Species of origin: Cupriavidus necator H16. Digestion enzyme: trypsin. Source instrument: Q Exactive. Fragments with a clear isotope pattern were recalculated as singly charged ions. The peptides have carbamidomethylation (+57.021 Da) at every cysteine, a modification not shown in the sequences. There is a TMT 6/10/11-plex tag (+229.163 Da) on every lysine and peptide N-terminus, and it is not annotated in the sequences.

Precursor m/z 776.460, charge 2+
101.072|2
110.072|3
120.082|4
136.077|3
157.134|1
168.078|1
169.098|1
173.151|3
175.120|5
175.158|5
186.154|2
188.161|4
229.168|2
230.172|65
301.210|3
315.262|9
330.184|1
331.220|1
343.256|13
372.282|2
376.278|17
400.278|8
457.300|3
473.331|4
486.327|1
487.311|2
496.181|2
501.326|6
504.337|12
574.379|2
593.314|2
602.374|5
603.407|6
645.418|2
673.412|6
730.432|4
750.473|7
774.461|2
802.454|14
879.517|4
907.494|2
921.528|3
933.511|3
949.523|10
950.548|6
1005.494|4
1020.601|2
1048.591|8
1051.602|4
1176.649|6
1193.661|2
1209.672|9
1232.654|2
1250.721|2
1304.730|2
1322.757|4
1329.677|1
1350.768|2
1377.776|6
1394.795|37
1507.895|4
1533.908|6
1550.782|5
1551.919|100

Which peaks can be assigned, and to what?
m/z 101.07: Imm-Q
m/z 120.08: Imm-F
m/z 230.17: whole tag
m/z 315.26: a1+
m/z 343.26: b1+
m/z 372.28: a2+
m/z 376.28: y1+
m/z 400.28: b2+
m/z 473.33: a3+
m/z 486.33: y2-H2O+
m/z 487.31: y2-NH3+
m/z 501.33: b3+
m/z 504.34: y2+
m/z 574.38: a4+
m/z 602.37: b4+
m/z 603.41: y3+
m/z 645.42: a5+
m/z 673.41: b5+
m/z 750.47: y4+
m/z 774.46: a6+
m/z 802.45: b6+
m/z 879.52: y5+
m/z 921.53: a7+
m/z 949.52: b7+
m/z 950.55: y6+
m/z 1020.60: a8+
m/z 1048.59: b8+
m/z 1051.60: y7+
m/z 1176.65: b9+
m/z 1209.67: y9+
m/z 1551.92: p+

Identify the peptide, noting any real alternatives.
1. LGTTAEFVQK - 0.99

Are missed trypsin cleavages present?
None present.

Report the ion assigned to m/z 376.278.
m/z 376.278 corresponds to y1+, i.e. the last residue (K), charge 1+.

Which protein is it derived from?
ABC-type transporter, periplasmic component: NitT family (H16_A0359, Q0KER1), residues 268 to 277.